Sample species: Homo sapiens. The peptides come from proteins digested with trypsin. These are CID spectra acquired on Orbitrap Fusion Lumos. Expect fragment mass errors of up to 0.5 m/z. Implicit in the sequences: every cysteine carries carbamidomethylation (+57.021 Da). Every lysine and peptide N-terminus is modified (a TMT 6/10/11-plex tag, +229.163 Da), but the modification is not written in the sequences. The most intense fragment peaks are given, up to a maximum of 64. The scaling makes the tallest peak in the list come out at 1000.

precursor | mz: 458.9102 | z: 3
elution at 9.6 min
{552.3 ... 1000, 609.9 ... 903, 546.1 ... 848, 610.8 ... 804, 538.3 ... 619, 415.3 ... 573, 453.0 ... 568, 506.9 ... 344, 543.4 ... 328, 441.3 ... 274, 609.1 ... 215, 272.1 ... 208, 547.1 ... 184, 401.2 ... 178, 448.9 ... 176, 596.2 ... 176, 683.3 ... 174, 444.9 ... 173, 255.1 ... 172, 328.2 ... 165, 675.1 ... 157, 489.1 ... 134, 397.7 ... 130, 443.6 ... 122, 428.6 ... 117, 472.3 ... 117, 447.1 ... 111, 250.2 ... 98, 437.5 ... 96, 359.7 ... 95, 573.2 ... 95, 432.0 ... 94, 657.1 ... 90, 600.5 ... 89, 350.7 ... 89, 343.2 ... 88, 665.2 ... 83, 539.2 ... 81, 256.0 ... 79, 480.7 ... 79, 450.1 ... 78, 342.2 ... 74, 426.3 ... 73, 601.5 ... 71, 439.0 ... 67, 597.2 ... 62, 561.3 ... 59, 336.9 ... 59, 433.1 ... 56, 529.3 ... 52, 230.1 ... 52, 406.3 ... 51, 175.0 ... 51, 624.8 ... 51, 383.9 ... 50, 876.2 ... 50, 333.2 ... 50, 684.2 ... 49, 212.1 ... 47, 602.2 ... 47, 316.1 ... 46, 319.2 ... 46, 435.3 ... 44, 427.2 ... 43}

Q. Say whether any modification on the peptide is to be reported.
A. No, there is none to report.

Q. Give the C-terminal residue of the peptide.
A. Arginine, i.e. R.

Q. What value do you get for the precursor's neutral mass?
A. The expression (m/z − 1.00728) × 3 evaluates to 1373.709 Da.

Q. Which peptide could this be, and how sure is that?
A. IRGGSEGGCPR, probability 99%

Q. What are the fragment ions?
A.
175.0	y_1
272.1	y_2
432.0	y_3
489.1	y_4
546.1	y_5
675.1	y_6
876.2	y_9
343.2	b_1
250.2	b_2++
350.7	b_5++
415.3	b_6++
443.6	b_7++
472.3	b_8++
552.3	b_9++
255.1	y_2-NH3
538.3	b_3-H2O
596.2	b_4-NH3
543.4	b_9-H2O++
453.0	precursor-H2O+++
539.2	b_3-H2O M+1
547.1	y_5 M+1
597.2	b_4-NH3 M+1

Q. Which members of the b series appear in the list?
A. b1, b2, b5, b6, b7, b8 and b9.

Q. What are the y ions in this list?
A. y1, y2, y3, y4, y5, y6 and y9.